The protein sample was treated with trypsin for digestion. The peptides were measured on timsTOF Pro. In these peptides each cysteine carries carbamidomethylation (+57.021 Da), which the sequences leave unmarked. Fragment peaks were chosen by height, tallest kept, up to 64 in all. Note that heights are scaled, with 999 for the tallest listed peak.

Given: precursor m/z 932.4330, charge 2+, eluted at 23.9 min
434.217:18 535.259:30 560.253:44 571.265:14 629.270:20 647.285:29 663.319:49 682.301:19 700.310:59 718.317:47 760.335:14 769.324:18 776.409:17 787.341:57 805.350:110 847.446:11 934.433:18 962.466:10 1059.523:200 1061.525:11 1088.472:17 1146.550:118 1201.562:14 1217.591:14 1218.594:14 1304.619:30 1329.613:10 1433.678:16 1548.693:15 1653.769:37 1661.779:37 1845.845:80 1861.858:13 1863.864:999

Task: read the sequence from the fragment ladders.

The precursor's neutral mass is 1862.851 Da, given m/z 932.4330 and charge 2+.

Start at 19.018 (water plus a proton) and follow the y series from the C-terminus:
y? 434.217: +415.199 = a gap, left open
y? 535.259: +101.042 = T
y? 663.319: +128.060 = Q
y? 776.409: +113.090 = L/I
y? 847.446: +71.037 = A
y? 962.466: +115.020 = D
y? 1059.523: +97.057 = P
y? 1146.550: +87.027 = S
y? 1217.591: +71.041 = A
y? 1304.619: +87.028 = S
y? 1433.678: +129.059 = E
y? 1548.693: +115.015 = D
y? 1661.779: +113.086 = L/I
Remaining mass between the last y ion and MH+: 202.08 = perhaps A + M, or T + T (order unknown)

Take a proton (1.007) as the start and read the b series from the N-terminus:
b? 560.253: +559.246 = a gap, left open
b? 647.285: +87.032 = S
b? 718.317: +71.032 = A
b? 805.350: +87.033 = S
b? 1088.472: +283.122 = perhaps P + W (order unknown)
b? 1201.562: +113.090 = L/I
b? 1329.613: +128.051 = Q

Result: <gap 202.08>LDESASPDALQT<gap 415.199>, incomplete where a mass is shown. Read L as L or I.

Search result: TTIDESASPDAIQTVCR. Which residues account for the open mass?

Gap 202.08 -> TT (202.095)
Gap 415.199 -> VC(+57.02)R (415.200)
The whole peptide comes to 1862.868 Da, against 1862.851 measured.

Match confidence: 99%
Assigned peaks: 434.22 y3; 535.26 y4; 560.25 b5; 629.27 b6-H2O; 647.29 b6; 663.32 y5; 700.31 b7-H2O; 718.32 b7; 776.41 y6; 787.34 b8-H2O; 805.35 b8; 847.45 y7; 962.47 y8; 1059.52 y9; 1088.47 b11; 1146.55 y10; 1201.56 b12; 1217.59 y11; 1218.59 y11 isotope; 1304.62 y12; 1329.61 b13; 1433.68 y13; 1548.69 y14; 1661.78 y15; 1863.86 precursor